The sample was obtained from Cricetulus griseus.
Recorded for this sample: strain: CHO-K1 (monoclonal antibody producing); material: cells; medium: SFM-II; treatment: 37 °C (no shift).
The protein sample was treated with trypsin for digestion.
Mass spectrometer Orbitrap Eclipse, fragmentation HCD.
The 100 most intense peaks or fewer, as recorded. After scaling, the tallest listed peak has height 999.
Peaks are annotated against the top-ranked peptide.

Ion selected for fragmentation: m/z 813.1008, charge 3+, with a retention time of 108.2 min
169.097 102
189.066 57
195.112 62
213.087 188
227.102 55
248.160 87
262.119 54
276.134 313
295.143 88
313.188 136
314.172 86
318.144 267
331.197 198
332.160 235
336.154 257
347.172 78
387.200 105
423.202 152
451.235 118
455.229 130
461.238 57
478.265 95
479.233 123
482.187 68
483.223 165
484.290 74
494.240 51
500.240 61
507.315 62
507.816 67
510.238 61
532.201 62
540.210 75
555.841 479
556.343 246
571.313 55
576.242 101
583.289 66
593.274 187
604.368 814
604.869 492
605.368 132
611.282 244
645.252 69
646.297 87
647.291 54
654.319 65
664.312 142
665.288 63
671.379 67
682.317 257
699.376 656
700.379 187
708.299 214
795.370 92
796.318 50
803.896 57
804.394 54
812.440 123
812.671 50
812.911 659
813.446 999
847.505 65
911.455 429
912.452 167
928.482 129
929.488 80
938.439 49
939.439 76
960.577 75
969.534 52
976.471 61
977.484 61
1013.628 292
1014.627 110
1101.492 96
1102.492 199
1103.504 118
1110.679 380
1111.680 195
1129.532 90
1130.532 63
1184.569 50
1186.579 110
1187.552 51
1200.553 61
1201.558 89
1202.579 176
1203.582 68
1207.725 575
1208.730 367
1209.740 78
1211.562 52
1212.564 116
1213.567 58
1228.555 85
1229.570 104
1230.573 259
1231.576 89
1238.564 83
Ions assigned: 248.16 -> y2, 1013.63 -> y9, 507.32 -> y9²⁺, 1110.68 -> y10, 555.84 -> y10²⁺, 1207.73 -> y11, 604.37 -> y11²⁺, 484.29 -> b4, 571.31 -> b5, 699.38 -> b6, 911.46 -> b8, 1129.53 -> b9, 1230.57 -> b10, 664.31 -> b11²⁺, 1212.56 -> b10-H2O, 671.38 -> a6, 1202.58 -> a10, 532.20 -> int(PDW[Dioxidation]T), 507.82 -> y9²⁺ 13C, 556.34 -> y10²⁺ 13C, 604.87 -> y11²⁺ 13C, 605.37 -> y11²⁺ 13C2, 700.38 -> b6 13C, 912.45 -> b8 13C, 1014.63 -> y9 13C, 1111.68 -> y10 13C, 1130.53 -> b9 13C, 1203.58 -> a10 13C, 1208.73 -> y11 13C, 1209.74 -> y11 13C2, 1213.57 -> b10-H2O 13C, 1231.58 -> b10 13C
Best hit: VREVSQPDW[Dioxidation]TPPPEVTLLLTK, probability 0.90
PTMs: dioxidation on W9 | Calculated mass: 2436.2900 Da | Precursor mass error: -3.9 ppm | Matched intensity: 45% | Bonds covered: 9 of 20 | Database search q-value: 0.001 | Residues whose order the peaks leave open: V1-V4, P7-D8, P13-L19, T20-K21